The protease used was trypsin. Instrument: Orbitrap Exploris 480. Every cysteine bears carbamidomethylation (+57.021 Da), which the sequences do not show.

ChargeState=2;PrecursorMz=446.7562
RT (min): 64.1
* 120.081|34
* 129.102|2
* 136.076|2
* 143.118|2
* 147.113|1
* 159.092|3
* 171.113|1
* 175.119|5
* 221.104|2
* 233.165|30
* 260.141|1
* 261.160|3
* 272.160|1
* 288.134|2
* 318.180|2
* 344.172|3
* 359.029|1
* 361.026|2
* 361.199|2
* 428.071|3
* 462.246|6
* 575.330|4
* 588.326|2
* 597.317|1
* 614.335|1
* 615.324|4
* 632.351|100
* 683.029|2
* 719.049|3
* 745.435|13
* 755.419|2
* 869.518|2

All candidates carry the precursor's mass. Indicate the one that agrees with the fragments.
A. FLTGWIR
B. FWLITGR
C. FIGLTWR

C

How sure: almost certain
Fragment ions: 120.081 immonium F, 143.118 internal IG-28, 159.092 immonium W, 171.113 internal IG, 175.119 y1, 233.165 a2, 260.141 internal TW-28, 261.160 b2, 272.160 internal GLT, 288.134 internal TW, 318.180 b3, 344.172 y2-17, 361.199 y2, 462.246 y3, 575.330 y4, 614.335 y5-18, 615.324 y5-17, 632.351 y5, 745.435 y6